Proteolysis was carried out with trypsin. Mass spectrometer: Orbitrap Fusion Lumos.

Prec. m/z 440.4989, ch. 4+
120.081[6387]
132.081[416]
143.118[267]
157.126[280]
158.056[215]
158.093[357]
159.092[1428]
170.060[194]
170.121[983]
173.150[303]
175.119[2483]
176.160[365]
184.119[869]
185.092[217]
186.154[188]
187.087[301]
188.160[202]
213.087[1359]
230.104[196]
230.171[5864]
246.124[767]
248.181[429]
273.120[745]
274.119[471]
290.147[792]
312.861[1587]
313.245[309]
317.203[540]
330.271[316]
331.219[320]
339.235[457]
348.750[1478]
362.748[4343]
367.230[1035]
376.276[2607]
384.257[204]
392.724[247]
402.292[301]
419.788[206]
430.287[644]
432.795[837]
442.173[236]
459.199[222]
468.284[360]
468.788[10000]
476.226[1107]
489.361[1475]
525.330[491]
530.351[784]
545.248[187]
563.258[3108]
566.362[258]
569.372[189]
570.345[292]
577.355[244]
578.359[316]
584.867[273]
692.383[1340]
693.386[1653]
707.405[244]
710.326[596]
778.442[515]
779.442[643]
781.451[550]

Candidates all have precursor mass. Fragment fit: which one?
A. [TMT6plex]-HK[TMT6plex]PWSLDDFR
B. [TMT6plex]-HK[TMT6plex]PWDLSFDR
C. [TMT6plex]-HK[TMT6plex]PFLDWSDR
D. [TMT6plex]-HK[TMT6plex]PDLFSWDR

[TMT6plex]-HK[TMT6plex]PDLFSWDR, listed as D.

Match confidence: 99%
Fragment ions: b4++ = 468.788; imm(F) = 120.081; whole tag = 230.171; b2++ = 362.748; y4 = 563.258; y1 = 175.119; b4+++ = 312.861; imm(W) = 159.092; internal PD = 213.087; y3 = 476.226; b1 = 367.230; b1++ = 184.119; y2 = 290.147; internal SW-CO = 246.124; y2-NH3 = 273.120; y5 = 710.326; b5++ = 525.330; internal SW = 274.119; a1 = 339.235; y1-NH3 = 158.093; internal K[TMT6plex]PD = 570.345; y3-NH3 = 459.199; internal PD-CO = 185.092; y3-NH3++ = 230.104; y4-H2O = 545.248